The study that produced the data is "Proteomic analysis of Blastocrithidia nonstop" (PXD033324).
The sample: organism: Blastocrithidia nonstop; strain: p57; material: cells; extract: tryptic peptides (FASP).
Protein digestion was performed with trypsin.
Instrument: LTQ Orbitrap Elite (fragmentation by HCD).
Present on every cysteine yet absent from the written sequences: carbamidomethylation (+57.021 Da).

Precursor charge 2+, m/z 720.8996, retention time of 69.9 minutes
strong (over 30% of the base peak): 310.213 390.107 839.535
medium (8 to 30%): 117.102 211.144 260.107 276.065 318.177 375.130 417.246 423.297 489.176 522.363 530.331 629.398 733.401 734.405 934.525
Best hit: VCDNIPIVLVGNK (near certain, 99%)
Molecular formula: C63H109N17O19S
Monoisotopic mass: 1439.7806 Da
Matched intensity: 84%
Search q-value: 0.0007
Stretches of unproven order: V1-C2, P6-I7, G11-K13
Annotated peaks:
- 211.144: internal-IP
- 260.107: b2
- 276.065: internal-CD
- 310.213: internal-PIV
- 318.177: y3
- 375.130: b3
- 390.107: internal-CDN
- 417.246: y4
- 423.297: internal-IPIV
- 489.176: b4
- 522.363: internal-PIVLV
- 530.331: y5
- 629.398: y6
- 839.535: y8